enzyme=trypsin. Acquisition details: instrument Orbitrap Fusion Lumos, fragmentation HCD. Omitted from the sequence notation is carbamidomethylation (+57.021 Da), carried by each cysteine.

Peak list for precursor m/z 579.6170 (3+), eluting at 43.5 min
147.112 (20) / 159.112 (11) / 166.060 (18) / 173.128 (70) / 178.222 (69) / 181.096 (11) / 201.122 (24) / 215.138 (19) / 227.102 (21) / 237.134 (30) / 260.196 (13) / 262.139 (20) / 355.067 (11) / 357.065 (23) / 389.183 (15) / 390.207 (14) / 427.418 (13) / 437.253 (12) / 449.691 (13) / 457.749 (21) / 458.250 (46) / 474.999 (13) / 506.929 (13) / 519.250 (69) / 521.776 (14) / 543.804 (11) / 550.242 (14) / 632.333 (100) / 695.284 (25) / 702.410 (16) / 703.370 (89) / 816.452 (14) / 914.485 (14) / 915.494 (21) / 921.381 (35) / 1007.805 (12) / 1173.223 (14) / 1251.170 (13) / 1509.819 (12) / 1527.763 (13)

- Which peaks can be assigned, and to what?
  390.207  y3
519.250  y4
632.333  y5
703.370  y6
816.452  y7
521.776  y9++
201.122  b2
695.284  b6
921.381  b8
173.128  a2
227.102  internal-PE

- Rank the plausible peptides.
  * ISYDTDPELALENTR: 0.99

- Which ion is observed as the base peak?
  Peak at m/z 632.333, assigned y5: the last 5 residues (LENTR), charge 1+.

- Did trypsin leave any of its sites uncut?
  Zero missed sites.

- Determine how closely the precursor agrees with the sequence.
  theoretical_mz=579.6161; error=+1.6 ppm.